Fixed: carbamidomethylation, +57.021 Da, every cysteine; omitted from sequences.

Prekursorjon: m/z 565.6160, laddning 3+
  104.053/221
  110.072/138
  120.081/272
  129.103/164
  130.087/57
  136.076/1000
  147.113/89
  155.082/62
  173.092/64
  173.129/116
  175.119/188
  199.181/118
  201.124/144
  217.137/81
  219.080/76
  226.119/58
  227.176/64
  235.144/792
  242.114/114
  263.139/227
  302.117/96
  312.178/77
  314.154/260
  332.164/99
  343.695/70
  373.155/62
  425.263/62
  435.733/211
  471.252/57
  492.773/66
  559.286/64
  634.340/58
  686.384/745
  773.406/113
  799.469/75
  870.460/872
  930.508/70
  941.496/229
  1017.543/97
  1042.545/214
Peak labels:
y1 +R 175.119
y2 +H 312.178
y3 +L 425.263
y6 +SNF 773.406
y7 +P 870.460
y7++ 435.733
y8 +A 941.496
y8++ 471.252
y9 +T 1042.545
b2 +YV 263.139
a2 235.144
AT-H2O internal 155.082
AT internal 173.092
SM internal 219.080
PSNFL internal 559.286
immonium M 104.053
immonium H 110.072
immonium F 120.081
immonium Y 136.076
Best hit: YVATSMTAPSNFLHR, 99%
Modifications: none
Precursor error: +0.9 ppm
Bond coverage: 8 of 14
Protein's organism: Homo sapiens
Observed mass: 1693.826 Da
Order not fixed by the main ion series: Y1-V2, A3-M6, S10-F12

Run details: Source organism: Homo sapiens. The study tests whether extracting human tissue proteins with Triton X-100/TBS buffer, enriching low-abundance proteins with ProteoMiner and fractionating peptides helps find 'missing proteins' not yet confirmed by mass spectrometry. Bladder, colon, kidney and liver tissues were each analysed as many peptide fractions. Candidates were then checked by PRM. Recorded for this sample: material: bladder tissue; method: LC-MS/MS, Q Exactive HF. Fragmentation: HCD.